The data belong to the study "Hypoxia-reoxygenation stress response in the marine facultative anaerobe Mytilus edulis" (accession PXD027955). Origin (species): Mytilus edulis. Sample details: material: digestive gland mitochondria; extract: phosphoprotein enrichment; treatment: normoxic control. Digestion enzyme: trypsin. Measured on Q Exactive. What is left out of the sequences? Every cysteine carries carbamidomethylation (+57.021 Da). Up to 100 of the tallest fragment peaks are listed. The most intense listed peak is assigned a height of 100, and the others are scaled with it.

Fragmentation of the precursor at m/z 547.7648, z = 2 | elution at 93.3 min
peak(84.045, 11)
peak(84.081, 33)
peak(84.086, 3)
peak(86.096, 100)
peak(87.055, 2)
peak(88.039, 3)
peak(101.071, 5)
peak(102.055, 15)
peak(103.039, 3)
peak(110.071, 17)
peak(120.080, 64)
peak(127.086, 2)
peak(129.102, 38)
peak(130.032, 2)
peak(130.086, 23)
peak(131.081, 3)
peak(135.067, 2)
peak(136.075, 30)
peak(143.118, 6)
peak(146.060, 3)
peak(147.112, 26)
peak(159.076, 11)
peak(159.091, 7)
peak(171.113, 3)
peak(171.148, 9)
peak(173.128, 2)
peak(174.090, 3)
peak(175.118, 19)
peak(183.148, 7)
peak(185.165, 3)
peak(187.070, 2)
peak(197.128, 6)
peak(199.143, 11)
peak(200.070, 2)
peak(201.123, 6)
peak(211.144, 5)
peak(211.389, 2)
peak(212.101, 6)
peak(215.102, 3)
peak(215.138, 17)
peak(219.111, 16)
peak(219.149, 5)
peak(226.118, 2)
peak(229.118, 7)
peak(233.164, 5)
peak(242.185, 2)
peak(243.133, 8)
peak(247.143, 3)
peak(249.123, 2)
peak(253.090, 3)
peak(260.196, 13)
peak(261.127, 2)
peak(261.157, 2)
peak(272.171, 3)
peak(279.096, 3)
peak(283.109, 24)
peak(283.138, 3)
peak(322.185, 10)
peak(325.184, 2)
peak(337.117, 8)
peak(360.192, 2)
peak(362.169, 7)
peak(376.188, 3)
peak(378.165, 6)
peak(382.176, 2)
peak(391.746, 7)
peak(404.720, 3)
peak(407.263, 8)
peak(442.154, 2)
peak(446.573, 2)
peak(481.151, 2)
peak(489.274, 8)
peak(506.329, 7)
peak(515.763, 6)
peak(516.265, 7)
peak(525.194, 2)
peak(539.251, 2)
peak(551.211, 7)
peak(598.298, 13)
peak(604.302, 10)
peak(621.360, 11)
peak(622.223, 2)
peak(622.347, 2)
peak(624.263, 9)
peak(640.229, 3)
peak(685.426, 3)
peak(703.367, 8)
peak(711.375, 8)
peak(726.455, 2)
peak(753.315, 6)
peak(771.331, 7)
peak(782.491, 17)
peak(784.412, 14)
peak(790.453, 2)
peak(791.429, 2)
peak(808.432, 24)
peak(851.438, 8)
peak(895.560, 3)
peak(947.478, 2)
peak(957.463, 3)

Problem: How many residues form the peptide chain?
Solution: Peptide length = 8 residues.

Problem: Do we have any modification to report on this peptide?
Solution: Yes, this peptide has oxidation on M1.

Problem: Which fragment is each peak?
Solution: Imm-K-NH3 = 84.081, Imm-L/I = 86.096, Imm-D = 88.039, Imm-F = 120.080, y1-H2O = 129.102, y1-NH3 = 130.086, Imm-Y = 136.075, y1 = 147.112, y2-H2O = 242.185, y2 = 260.196, a2 = 283.109, int. DVF = 362.169, int. YDV = 378.165, y3 = 407.263, y4 = 506.329, p-CH4SO^2 = 515.763, p-CH4SO^2 isotope = 516.265, b4-CH4SO = 525.194, p-NH3^2 = 539.251, y5 = 621.360, b5-CH4SO = 624.263, b6-CH4SO = 771.331, y6 = 784.412, y7 = 947.478

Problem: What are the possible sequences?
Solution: M[Oxidation]YYDVFLK, probability 99%

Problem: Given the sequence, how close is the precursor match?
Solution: Calculated m/z 547.7650 implies an error of -0.3 ppm.